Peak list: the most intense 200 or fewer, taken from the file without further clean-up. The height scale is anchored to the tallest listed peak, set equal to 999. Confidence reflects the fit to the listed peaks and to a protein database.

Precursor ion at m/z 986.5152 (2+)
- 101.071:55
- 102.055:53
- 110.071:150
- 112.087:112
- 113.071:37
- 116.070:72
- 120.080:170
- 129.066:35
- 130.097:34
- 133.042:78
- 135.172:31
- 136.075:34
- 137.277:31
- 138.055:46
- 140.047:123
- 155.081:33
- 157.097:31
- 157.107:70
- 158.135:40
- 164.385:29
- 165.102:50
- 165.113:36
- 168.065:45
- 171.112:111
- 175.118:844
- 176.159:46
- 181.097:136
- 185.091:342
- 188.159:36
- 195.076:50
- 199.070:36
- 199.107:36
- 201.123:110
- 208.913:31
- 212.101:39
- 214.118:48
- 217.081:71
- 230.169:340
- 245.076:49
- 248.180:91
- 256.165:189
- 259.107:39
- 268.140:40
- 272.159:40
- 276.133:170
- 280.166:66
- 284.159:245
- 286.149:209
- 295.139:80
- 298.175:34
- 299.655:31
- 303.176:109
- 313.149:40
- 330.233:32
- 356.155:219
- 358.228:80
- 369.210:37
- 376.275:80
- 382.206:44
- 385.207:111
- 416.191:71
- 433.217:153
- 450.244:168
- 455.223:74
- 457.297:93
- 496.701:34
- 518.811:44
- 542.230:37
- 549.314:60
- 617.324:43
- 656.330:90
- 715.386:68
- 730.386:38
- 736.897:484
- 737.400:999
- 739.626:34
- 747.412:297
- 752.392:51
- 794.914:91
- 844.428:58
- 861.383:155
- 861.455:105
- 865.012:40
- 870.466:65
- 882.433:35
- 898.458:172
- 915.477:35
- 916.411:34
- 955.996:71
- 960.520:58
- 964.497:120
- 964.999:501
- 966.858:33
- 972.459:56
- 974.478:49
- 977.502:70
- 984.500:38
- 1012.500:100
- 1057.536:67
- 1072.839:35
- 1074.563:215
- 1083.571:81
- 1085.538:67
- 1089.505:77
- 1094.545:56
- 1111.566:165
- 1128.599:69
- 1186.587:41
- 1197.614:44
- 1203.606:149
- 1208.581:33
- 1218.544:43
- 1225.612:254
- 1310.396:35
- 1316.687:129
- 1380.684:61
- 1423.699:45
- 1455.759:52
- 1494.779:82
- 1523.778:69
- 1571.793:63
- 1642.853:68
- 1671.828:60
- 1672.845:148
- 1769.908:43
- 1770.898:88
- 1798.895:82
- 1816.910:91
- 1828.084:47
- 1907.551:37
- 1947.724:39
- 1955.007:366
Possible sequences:
- [Acetyl]-AAVTDRLENVNPTVFQR (secure)
Mods: acetylation on the N-terminus
Monoisotopic mass: 1971.0174 Da
Mass error: -0.8 ppm
Bond coverage: 14 of 16
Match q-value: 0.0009
Taxon: Nematostella vectensis
Order taken from the database: A1-A2, P12-T13
Labelled peaks: 175.118 is y1; 303.176 is y2; 450.244 is y3; 549.314 is y4; 747.412 is y6; 861.455 is y7; 960.520 is y8; 1074.563 is y9; 1203.606 is y10; 1316.687 is y11; 736.897 is y12++; 185.091 is b2; 284.159 is b3; 385.207 is b4; 656.330 is b6; 898.458 is b8; 1012.500 is b9; 1111.566 is b10; 1225.612 is b11; 1423.699 is b13; 157.107 is y1-H2O; 286.149 is y2-NH3; 433.217 is y3-NH3; 730.386 is y6-NH3; 844.428 is y7-NH3; 1057.536 is y9-NH3; 1186.587 is y10-NH3; 1455.759 is y12-NH3; 1671.828 is y14-NH3; 1769.908 is y15-H2O; 1770.898 is y15-NH3; 752.392 is b7-NH3; 1094.545 is b10-NH3; 1208.581 is b11-NH3; 157.097 is a2; 256.165 is a3; 870.466 is a8; 984.500 is a9; 1083.571 is a10; 1197.614 is a11; 977.502 is prec-H2O++; 171.112 is internal AV; 181.097 is internal PT-H2O; 199.070 is internal TD-H2O; 199.107 is internal PT; 201.123 is internal VT; 212.101 is internal NP; 214.118 is internal NV; 217.081 is internal TD; 272.159 is internal AVT; 276.133 is internal FQ; 280.166 is internal PTV-H2O; 295.139 is internal NPT-H2O; 298.175 is internal PTV; 313.149 is internal NPT; 101.071 is Imm-Q; 102.055 is Imm-E; 112.087 is Imm-R-NH3; 120.080 is Imm-F

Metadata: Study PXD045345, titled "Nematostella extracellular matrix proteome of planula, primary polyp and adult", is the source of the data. Sample source (organism): Nematostella vectensis. The sample was digested using trypsin. For these measurements the instrument was Q Exactive.